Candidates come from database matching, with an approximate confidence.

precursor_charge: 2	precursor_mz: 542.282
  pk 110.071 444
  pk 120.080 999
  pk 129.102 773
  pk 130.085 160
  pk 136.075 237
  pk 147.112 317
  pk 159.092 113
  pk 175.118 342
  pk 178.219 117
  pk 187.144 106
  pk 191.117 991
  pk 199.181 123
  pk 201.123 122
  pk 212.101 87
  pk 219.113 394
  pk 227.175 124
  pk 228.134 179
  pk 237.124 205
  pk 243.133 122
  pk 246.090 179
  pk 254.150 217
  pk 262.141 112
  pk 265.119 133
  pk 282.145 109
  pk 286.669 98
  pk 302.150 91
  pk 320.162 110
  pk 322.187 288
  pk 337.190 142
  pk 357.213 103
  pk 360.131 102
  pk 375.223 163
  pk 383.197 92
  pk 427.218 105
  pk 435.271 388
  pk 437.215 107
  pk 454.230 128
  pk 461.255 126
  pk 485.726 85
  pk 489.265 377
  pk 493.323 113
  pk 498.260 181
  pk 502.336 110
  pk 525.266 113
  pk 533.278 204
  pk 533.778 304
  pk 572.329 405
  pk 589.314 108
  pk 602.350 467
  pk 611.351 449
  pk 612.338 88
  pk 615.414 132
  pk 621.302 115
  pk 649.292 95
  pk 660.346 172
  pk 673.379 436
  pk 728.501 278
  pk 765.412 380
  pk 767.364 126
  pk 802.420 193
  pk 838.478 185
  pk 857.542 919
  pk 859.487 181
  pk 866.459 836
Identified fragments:
* 175.118 = y1+ +R
* 322.187 = y2+ +F
* 435.271 = y3+ +L
* 572.329 = y4+ +H
* 286.669 = y4++
* 673.379 = y5+ +T
* 337.190 = y5++
* 802.420 = y6+ +E
* 282.145 = b3+ +(pyro)-QGI
* 649.292 = b6+ +ETH
* 265.119 = b3-NH3+
* 254.150 = a3+
* 621.302 = a6+
* 533.278 = prec-H2O++
* 110.071 = imm(H)
* 120.080 = imm(F)
Matches: {"(pyro)-QGIETHLFR": "99%"}
Modifications: cyclisation to pyroglutamate on the N-terminus
Elemental formula: C49H74N14O14
Intensity explained: 29%
Bond coverage: 6 of 8
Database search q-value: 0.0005
Protein's organism: Homo sapiens
Residues whose order the peaks leave open: Q1-I3
Further peaks fit a co-eluting peptide: AFTYINLDK, charge 2, m/z 542.79; its peaks: y1+ 147.112, b2+ 219.113, y2+ 262.141, b3+ 320.162, y3+ 375.223, y4+ 489.265, y5+ 602.350, y6+ 765.412, y7+ 866.459

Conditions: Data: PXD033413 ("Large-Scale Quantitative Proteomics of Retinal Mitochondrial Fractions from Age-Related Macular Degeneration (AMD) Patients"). Species of origin: Homo sapiens. Sample details: material: retinal pigment epithelium, organelle-enriched fraction; clinical group: early AMD (Minnesota Grading System stage 2). Digest: trypsin. Acquired on Orbitrap Fusion Lumos.